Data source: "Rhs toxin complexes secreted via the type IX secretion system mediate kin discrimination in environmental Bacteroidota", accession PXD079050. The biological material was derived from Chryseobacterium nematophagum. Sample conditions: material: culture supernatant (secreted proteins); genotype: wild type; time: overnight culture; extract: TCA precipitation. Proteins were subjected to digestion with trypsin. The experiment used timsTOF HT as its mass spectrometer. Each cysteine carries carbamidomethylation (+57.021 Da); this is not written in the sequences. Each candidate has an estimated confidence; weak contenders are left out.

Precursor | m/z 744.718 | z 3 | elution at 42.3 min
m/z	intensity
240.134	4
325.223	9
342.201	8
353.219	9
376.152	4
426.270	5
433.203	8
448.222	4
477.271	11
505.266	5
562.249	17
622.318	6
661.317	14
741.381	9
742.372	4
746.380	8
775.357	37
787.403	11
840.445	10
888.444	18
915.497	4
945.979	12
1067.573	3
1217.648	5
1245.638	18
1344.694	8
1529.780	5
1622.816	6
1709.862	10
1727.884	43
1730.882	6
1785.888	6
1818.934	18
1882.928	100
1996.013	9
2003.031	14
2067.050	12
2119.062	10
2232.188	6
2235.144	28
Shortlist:
1. LDIYPTKVEGQ(+0.98)VINVEGNDK (confidence 95%)
Formula: C98H158N24O35; Matched intensity: 45%; Residues whose order the peaks leave open: D2-I3, P5-T6, K7-Q11, G17-K20
Explained peaks:
* 342.20 = b3
* 426.27 = PTKV internal
* 433.20 = y4
* 477.27 = a4
* 505.27 = b4
* 562.25 = y5
* 661.32 = y6
* 775.36 = y7
* 888.44 = y8
* 945.98 = y17++
* 1217.65 = a11
* 1245.64 = b11
* 1344.69 = b12
* 1529.78 = y14
* 1709.86 = y16-H2O
* 1727.88 = y16
* 2119.06 = y19